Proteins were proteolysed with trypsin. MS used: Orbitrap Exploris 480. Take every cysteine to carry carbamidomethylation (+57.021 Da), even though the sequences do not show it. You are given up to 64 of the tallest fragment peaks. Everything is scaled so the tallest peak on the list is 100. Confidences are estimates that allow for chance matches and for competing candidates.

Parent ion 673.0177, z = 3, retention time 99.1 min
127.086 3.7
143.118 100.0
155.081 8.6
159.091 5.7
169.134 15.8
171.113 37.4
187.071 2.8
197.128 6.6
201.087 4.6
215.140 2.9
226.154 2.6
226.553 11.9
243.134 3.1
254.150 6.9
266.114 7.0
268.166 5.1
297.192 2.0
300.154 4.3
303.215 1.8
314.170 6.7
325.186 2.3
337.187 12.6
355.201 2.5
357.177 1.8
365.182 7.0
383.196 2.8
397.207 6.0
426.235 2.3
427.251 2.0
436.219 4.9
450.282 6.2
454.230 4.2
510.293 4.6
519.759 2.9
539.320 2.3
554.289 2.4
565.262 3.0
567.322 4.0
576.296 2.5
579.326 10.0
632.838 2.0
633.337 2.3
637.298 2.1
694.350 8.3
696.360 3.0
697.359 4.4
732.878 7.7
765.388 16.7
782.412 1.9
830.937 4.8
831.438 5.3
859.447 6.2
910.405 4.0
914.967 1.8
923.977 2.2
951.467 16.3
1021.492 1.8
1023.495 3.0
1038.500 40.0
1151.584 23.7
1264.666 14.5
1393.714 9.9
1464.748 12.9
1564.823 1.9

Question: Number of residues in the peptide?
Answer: Residue count: 18.

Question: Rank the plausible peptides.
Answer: GLEGPVAELLSWADEFRK
Posterior probability: 99%

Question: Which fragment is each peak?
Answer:
127.086 GP-CO internal
143.118 a2
155.081 GP internal
159.091 Imm-W
169.134 PV-CO internal
171.113 b2
187.071 EG internal
197.128 PV internal
201.087 AE internal
215.140 LE-CO internal
243.134 LE internal
254.150 GPV internal
268.166 PVA internal
300.154 b3
303.215 y2
314.170 AEL internal
325.186 GPVA internal
357.177 b4
383.196 y6^2
397.207 LEGP internal
426.235 a5
436.219 b5-H2O
450.282 y3
454.230 b5
510.293 PVAEL internal
576.296 y9^2
579.326 y4
632.838 y10^2
633.337 y10^2 iso1
694.350 y5
697.359 y11^2
732.878 y12^2
765.388 y6
782.412 y13^2
830.937 y14^2
831.438 y14^2 iso1
859.447 y15^2
914.967 y16-H2O^2
923.977 y16^2
951.467 y7
1038.500 y8
1151.584 y9
1264.666 y10
1393.714 y11
1464.748 y12